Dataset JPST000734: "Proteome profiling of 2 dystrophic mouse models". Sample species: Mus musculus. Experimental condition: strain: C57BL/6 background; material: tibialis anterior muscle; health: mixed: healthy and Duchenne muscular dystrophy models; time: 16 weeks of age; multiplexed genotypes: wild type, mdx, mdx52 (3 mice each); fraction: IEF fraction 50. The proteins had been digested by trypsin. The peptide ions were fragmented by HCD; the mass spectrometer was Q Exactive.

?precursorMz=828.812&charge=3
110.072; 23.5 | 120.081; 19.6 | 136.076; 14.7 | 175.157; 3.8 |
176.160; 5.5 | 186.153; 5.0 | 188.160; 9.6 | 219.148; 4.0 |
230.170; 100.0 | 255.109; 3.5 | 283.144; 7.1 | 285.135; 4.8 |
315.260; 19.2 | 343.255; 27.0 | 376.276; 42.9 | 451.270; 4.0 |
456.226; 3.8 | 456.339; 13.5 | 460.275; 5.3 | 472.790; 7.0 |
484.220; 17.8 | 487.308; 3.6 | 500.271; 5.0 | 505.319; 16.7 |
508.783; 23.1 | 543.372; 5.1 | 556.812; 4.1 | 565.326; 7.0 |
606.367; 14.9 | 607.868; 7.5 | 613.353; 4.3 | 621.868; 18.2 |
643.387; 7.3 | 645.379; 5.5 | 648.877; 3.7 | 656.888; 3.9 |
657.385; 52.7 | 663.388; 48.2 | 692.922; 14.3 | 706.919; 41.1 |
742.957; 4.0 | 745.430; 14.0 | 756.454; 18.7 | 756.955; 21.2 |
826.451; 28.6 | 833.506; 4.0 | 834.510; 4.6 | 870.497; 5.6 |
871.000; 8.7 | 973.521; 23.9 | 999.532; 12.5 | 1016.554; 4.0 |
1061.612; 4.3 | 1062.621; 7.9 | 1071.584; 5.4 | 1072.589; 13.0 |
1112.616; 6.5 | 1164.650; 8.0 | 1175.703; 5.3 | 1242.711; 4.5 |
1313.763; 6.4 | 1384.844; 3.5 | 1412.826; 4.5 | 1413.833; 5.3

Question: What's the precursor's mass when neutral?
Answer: That works out to 2483.414 Da: (m/z − 1.00728) × 3.

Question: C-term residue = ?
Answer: K = lysine.

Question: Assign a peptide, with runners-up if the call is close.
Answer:
1. (tmt)-IISSDRDLLAVVFYGTEK(tmt)	very high, 99%

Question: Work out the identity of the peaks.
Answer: [(120.08, "immonium F"), (136.08, "immonium Y"), (230.17, "cleaved tag"), (315.26, "a1"), (343.26, "b1"), (376.28, "y1"), (451.27, "b6++"), (456.34, "b2"), (487.31, "y2-H2O"), (500.27, "b7-NH3++"), (505.32, "y2"), (508.78, "b7++"), (543.37, "b3"), (556.81, "b8-NH3++"), (565.33, "b8++"), (606.37, "y3"), (613.35, "b9-NH3++"), (621.87, "b9++"), (645.38, "y4-H2O"), (648.88, "b10-NH3++"), (657.39, "b10++"), (663.39, "y4"), (706.92, "b11++"), (745.43, "b5"), (756.45, "b12++"), (756.96, "b12++ M+1"), (826.45, "y5"), (870.50, "y13++"), (871.00, "y13++ M+1"), (973.52, "y6"), (999.53, "b7-NH3"), (1016.55, "b7"), (1071.58, "y17++"), (1072.59, "y7"), (1112.62, "b8-NH3"), (1242.71, "p++"), (1313.76, "b10"), (1384.84, "a11"), (1412.83, "b11"), (1413.83, "b11 M+1")]

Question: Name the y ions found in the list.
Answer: y1, y2, y3, y4, y5, y6, y7, y13 and y17.